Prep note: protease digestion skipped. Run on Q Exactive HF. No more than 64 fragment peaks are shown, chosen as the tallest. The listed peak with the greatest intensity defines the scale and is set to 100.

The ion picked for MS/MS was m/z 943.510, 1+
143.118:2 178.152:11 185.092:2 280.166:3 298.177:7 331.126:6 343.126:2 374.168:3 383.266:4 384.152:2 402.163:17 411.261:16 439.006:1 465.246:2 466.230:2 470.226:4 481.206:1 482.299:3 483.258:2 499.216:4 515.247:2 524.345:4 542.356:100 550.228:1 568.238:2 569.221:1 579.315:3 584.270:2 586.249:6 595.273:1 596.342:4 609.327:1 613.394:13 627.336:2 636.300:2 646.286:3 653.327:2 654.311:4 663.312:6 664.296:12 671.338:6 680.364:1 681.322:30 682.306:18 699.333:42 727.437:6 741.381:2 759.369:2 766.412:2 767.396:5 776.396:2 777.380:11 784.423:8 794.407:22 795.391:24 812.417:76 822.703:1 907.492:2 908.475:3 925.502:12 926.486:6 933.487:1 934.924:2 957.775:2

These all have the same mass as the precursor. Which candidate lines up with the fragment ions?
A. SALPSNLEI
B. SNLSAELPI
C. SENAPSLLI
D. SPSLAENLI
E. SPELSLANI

Choice C, SENAPSLLI. Match counts for b and y ions: 1 for A, 1 for B, 9 for C, 3 for D and 3 for E.

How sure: 99%
Marked peaks: {"internal PS": 185.092, "internal PSL-H2O": 280.166, "internal PSL": 298.177, "b3": 331.126, "a4": 374.168, "b4-H2O": 384.152, "b4": 402.163, "internal PSLL": 411.261, "b5-H2O": 481.206, "b5": 499.216, "y5-H2O": 524.345, "y5": 542.356, "b6-H2O": 568.238, "b6-NH3": 569.221, "b6": 586.249, "y6": 613.394, "a7": 671.338, "b7-H2O": 681.322, "b7-NH3": 682.306, "b7": 699.333, "y7": 727.437, "a8": 784.423, "b8-H2O": 794.407, "b8-NH3": 795.391, "b8": 812.417, "precursor-H2O": 925.502, "precursor-NH3": 926.486}